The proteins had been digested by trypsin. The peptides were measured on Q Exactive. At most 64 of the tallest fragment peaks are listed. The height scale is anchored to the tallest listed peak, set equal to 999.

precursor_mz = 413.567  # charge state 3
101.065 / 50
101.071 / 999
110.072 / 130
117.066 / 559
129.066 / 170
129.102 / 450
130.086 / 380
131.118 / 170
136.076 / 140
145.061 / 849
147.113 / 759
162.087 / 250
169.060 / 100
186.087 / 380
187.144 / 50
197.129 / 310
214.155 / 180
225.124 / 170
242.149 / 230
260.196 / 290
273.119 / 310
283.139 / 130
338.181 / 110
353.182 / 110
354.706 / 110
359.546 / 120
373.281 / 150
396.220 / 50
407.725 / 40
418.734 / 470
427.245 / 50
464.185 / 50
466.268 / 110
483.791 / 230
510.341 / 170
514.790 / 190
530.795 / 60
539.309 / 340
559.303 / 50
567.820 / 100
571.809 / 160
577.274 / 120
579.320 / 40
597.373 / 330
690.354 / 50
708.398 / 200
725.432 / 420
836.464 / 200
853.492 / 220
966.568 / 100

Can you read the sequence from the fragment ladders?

Precursor m/z 413.567, charge 3+, neutral mass 1237.679 Da.

y series, C-terminal residue first, counted from water plus a proton (19.018):
y1 147.113: +128.095 = K
y2 260.196: +113.083 = L/I
y3 373.281: +113.085 = L/I
y4 510.341: +137.060 = H
y5 597.373: +87.032 = S
y6 725.432: +128.059 = Q
y7 853.492: +128.060 = Q
y8 966.568: +113.076 = L/I
Last y -> MH+ (whole peptide): 272.12 = residues not identified by this step

b ions: N-terminus first, starting mass one proton (1.007):
b2 145.061: +144.054 = possibly G + S
b3 273.119: +128.058 = Q

The steps fix <gap 144.054>QLQQSHLLK, where a mass stands for residues that they leave open. L = Leu or Ile.

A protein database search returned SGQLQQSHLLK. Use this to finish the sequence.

SG weighs 144.053, for the gap of 144.054.
Its calculated mass is 1237.678 Da, and the precursor gives 1237.679.

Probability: 99%
Ion assignments: [(101.071, "immonium Q"), (145.061, "b2"), (147.113, "y1"), (117.066, "a2"), (418.734, "y7-NH3 2+"), (129.102, "y1-H2O"), (725.432, "y6"), (130.086, "y1-NH3"), (186.087, "internal-GQ"), (539.309, "y9-NH3 2+"), (597.373, "y5"), (273.119, "b3"), (260.196, "y2"), (242.149, "internal-QL"), (483.791, "y8 2+"), (853.492, "y7"), (708.398, "y6-NH3"), (836.464, "y7-NH3"), (214.155, "internal-QL-CO"), (510.341, "y4"), (373.281, "y3"), (110.072, "immonium H"), (338.181, "internal-SHL"), (354.706, "y6-NH3 2+"), (567.820, "y10-NH3 2+"), (966.568, "y8"), (187.144, "y3 2+"), (427.245, "y7 2+")]